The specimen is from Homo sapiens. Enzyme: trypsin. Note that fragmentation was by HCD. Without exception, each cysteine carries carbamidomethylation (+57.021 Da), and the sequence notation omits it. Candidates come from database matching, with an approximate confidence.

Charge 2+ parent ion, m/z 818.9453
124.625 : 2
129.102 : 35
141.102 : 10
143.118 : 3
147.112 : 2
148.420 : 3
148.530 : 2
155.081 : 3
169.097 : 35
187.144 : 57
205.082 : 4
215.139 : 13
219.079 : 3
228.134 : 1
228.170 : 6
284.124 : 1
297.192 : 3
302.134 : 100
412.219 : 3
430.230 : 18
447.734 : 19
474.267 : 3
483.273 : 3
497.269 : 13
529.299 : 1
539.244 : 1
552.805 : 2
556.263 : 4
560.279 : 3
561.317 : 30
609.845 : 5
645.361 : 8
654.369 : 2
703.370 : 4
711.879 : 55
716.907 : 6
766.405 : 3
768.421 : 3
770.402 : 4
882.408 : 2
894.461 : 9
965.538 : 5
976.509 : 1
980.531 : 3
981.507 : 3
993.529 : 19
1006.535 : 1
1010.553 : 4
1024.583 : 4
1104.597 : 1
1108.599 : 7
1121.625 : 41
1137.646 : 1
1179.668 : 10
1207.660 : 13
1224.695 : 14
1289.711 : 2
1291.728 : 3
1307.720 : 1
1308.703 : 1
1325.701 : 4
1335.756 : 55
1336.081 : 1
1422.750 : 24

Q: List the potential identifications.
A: TLPGMNRPIQVKPAD
Probability: 99%

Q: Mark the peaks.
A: {"141.102": "int PA-CO", "155.081": "int PG", "169.097": "int PA", "187.144": "a2", "205.082": "y2", "215.139": "b2", "228.134": "int QV", "228.170": "int VK", "284.124": "y3-H2O", "297.192": "int KPA", "302.134": "y3", "412.219": "y4-H2O", "430.230": "y4", "529.299": "y5", "556.263": "int PGMNR", "703.370": "y13-NH3++", "711.879": "y13++", "716.907": "b13++", "768.421": "y14++", "770.402": "b7", "980.531": "b9", "1108.599": "b10", "1137.646": "y10", "1179.668": "a11", "1207.660": "b11", "1325.701": "y12", "1335.756": "b12", "1422.750": "y13"}

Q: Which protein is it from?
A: CUGBP Elav-like family member 3 (CELF3, Q5SZQ8), residues 73 to 87; number of other genes with the same peptide: 1.